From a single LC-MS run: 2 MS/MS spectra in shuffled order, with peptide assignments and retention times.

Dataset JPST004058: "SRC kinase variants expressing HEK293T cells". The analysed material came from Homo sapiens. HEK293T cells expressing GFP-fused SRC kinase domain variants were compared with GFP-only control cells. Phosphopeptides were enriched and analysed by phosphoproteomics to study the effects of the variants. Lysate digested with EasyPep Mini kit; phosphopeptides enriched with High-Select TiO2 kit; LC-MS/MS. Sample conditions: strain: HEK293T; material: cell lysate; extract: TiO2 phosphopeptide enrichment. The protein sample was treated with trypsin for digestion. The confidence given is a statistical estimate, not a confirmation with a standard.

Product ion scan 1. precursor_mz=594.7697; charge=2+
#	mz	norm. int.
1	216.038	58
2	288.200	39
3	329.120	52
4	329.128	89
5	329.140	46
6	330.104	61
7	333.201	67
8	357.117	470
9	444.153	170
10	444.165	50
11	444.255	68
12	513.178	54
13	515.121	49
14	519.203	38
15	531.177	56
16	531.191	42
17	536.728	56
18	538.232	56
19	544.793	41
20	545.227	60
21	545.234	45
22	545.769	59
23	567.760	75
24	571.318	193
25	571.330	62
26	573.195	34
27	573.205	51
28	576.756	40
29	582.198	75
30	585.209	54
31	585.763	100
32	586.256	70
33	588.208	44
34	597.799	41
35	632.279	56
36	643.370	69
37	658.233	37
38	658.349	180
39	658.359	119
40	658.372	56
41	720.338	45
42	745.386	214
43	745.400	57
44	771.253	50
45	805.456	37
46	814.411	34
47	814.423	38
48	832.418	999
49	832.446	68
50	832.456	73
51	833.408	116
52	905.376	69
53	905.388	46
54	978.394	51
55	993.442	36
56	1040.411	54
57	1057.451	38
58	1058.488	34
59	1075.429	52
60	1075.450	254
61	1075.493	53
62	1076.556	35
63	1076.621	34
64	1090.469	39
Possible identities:
1) LY(+79.97)SSSGPELR 99%
Marked peaks:
ion	m/z
y2+	288.20
a2+	329.13
b2+	357.12
b3+	444.15
b4-H2O+	513.18
b4+	531.19
y9++	538.23
y5+	571.32
precursor-H2O++	585.76
precursor-NH3++	586.26
y6+	658.35
y7+	745.39
y8-H2O+	814.41
y8+	832.42
y9-H2O+	1057.45
y9+	1075.45
Retention time: 21.5 min

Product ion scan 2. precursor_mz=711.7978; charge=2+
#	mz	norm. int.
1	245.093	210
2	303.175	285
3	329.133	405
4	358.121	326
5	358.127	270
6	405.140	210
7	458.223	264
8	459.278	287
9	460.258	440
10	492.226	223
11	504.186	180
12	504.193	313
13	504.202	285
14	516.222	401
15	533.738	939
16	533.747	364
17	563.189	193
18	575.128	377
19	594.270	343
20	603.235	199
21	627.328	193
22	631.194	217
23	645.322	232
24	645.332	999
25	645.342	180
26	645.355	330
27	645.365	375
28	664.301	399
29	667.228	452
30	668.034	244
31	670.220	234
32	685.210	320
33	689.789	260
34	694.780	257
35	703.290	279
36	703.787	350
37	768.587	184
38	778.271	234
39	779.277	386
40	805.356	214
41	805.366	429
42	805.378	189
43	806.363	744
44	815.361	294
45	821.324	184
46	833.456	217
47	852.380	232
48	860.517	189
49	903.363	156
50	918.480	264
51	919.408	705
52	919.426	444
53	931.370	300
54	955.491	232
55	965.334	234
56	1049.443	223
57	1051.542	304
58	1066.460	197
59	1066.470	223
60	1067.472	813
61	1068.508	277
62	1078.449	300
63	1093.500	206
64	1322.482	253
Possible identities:
1) Y(+79.97)LFNC(+57.02)GEGVQR 99%
Marked peaks:
ion	m/z
y2+	303.18
b3+	504.19
y9++	533.74
y6-H2O+	627.33
y6+	645.33
precursor-NH3++	703.29
precursor-NH3++ isotope	703.79
b5+	778.27
y7+	805.37
y8+	919.41
y9-NH3+	1049.44
y9+	1066.47
Retention time: 29.7 min